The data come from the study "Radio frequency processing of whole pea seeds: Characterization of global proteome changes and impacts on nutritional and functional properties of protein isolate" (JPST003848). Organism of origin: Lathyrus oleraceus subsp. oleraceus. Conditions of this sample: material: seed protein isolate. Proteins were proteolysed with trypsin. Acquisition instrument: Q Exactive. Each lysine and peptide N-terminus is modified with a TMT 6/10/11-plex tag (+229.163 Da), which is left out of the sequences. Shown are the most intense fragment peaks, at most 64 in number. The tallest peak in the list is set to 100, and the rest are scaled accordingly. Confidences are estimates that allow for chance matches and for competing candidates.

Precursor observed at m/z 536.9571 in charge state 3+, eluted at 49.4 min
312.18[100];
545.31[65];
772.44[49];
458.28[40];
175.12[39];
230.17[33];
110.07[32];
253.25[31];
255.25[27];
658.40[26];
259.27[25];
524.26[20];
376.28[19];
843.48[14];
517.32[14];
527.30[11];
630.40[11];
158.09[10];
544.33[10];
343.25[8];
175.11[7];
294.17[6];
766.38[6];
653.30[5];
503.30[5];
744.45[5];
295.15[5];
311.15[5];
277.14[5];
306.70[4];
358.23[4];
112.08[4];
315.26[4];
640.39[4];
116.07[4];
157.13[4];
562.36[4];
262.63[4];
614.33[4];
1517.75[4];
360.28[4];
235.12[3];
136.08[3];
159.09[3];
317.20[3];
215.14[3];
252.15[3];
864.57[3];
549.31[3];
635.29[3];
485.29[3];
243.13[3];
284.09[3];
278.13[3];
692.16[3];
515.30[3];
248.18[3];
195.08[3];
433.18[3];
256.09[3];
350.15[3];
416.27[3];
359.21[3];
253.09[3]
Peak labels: [(175.12, "y(1)"), (312.18, "y(2)"), (524.26, "y(4)"), (262.63, "y(4)^2"), (653.30, "y(5)"), (766.38, "y(6)"), (343.25, "b(1)"), (458.28, "b(2)"), (545.31, "b(3)"), (658.40, "b(4)"), (772.44, "b(5)"), (843.48, "b(6)"), (158.09, "y(1)-NH3"), (294.17, "y(2)-H2O"), (295.15, "y(2)-NH3"), (635.29, "y(5)-H2O"), (527.30, "b(3)-H2O"), (640.39, "b(4)-H2O"), (315.26, "a(1)"), (517.32, "a(3)"), (630.40, "a(4)"), (744.45, "a(5)"), (215.14, "int. LE-CO"), (243.13, "int. LE"), (253.09, "int. DH"), (350.15, "int. PDH"), (110.07, "imm. H"), (230.17, "tag ion")]
Candidate peptides:
  LDSINALEPDHR, very high
Error: +1.5 ppm
Explained intensity: 70%
Cleavages seen: 10 of 11
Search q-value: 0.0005
Precursor neutral mass: 1607.849 Da
Stretches of unproven order: P9-D10